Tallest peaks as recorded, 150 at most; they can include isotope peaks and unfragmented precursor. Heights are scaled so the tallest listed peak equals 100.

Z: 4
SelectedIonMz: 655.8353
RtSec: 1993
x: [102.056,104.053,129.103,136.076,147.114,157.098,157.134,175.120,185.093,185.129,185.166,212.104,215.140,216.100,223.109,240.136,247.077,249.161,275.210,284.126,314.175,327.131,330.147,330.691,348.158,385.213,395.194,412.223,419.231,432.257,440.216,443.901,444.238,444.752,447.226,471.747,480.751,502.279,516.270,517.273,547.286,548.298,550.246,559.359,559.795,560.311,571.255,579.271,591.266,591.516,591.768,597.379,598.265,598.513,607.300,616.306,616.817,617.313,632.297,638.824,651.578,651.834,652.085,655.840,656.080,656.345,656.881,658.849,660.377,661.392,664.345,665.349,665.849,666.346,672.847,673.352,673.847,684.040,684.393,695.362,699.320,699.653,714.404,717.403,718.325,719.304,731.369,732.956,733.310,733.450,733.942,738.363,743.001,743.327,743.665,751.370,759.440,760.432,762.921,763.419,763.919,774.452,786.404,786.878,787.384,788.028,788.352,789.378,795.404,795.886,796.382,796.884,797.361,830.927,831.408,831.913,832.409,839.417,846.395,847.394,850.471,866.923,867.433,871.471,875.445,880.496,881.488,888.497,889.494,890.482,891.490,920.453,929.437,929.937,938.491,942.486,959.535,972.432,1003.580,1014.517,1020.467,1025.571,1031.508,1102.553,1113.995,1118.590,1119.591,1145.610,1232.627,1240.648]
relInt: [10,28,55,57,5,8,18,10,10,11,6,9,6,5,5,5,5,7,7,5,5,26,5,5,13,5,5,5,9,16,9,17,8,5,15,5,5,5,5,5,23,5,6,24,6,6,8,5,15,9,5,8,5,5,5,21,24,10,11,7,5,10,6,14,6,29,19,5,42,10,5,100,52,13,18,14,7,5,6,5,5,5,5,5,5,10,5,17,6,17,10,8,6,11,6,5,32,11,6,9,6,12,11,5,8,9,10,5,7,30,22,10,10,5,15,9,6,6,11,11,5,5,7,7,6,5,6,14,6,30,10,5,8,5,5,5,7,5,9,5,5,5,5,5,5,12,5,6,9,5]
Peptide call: GGKSMEEKLAAEIMDAANNTGGAVKK [0.99]
PTMs: none | Cleavages seen: 14 of 25 | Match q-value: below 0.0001 | Stretches of unproven order: G1-E7, K8-L9, N19-T20, G21-V24
Fragment matches: imm. E 102.056; imm. M 104.053; y1-H2O 129.103; y1 147.114; int(TGG) 216.100; y2 275.210; int(AEI) 314.175; int(LAAE) 385.213; y9²⁺ 444.752; b9-H2O²⁺ 471.747; b9²⁺ 480.751; b10²⁺ 516.270; y6 559.359; b12-H2O²⁺ 607.300; b12²⁺ 616.306; y13²⁺ 638.824; precursor-NH3⁴⁺ 651.578; precursor-NH3⁴⁺ 13C 651.834; precursor-NH3⁴⁺ 13C2 652.085; precursor⁴⁺ 655.840; b13-NH3²⁺ 664.345; b13²⁺ 672.847; b13²⁺ 13C 673.352; b13²⁺ 13C2 673.847; y14²⁺ 695.362; b7 719.304; b14²⁺ 738.363; y15-NH3²⁺ 751.370; y8 774.452; y16-H2O²⁺ 786.404; b15-H2O²⁺ 786.878; b15-H2O²⁺ 13C 787.384; y16²⁺ 795.404; b15²⁺ 795.886; b15²⁺ 13C 796.382; b15²⁺ 13C2 796.884; y17²⁺ 830.927; b16²⁺ 831.408; b16²⁺ 13C 831.913; b16²⁺ 13C2 832.409; b17²⁺ 866.923; y9-NH3 871.471; y9 888.497; y9 13C 889.494; b9-H2O 942.486; y10 959.535; b11 1102.553; y12 1145.610

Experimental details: Species: Desulfofundulus sp. TPOSR. Cell pellets sonicated in Tris-HCl, reduced (DTT), denatured (urea), alkylated (acrylamide), protein aggregation capture on magnetic beads, trypsin digestion, C8 cleanup; nanoLC C18 50 min gradient, Orbitrap Exploris 480 MS/MS, label-free quantification. Experimental condition: strain: TPOSR (DSM 110707); genome: GCF_011393055.1; material: cells; treatment: lactate (20 mM) as electron donor; time: mid-exponential phase. Protease: trypsin. MS2 spectra: HCD, acquired on Orbitrap Exploris 480.